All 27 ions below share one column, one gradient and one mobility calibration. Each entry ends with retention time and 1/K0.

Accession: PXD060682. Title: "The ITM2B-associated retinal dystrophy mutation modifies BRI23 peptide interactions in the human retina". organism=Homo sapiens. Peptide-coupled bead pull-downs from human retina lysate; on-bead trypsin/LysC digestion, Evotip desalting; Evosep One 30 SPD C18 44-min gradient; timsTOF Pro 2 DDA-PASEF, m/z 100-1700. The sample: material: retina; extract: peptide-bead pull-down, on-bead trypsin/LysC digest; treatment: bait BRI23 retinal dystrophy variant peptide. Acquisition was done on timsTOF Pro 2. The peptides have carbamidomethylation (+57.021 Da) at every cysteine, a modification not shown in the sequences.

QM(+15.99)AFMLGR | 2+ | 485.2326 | 21.8 min | 0.828
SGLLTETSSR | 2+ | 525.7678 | 13.4 min | 0.862
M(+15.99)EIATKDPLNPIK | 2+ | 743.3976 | 23.8 min | 1.029
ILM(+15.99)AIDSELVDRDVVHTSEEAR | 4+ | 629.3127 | 33.0 min | 0.901
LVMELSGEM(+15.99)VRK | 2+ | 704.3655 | 25.1 min | 1.026
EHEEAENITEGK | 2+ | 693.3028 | 7.5 min | 0.942
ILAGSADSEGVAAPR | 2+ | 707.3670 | 14.9 min | 1.003
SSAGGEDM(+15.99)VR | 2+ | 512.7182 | 5.1 min | 0.795
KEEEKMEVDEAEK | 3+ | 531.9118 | 7.2 min | 0.809
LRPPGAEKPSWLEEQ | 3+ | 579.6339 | 23.8 min | 0.794
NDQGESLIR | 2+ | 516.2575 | 12.6 min | 0.850
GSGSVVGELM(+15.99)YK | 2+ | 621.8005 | 27.5 min | 0.940
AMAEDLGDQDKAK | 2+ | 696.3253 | 9.2 min | 1.002
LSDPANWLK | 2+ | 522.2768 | 30.1 min | 0.853
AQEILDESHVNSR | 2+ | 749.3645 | 12.6 min | 1.021
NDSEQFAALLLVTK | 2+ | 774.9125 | 41.4 min | 1.115
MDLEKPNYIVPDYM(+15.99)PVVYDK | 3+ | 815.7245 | 36.8 min | 0.948
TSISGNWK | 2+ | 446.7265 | 13.3 min | 0.771
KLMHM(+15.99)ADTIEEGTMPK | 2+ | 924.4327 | 19.9 min | 1.148
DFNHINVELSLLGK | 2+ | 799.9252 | 37.9 min | 1.085
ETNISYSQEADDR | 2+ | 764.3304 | 11.6 min | 1.014
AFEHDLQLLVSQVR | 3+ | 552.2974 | 38.2 min | 0.839
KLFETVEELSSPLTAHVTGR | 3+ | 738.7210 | 35.1 min | 1.026
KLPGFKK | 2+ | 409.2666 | 8.2 min | 0.751
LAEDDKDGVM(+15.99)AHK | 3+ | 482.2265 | 7.7 min | 0.768
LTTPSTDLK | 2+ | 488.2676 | 13.5 min | 0.834
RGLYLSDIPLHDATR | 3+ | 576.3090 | 27.9 min | 0.890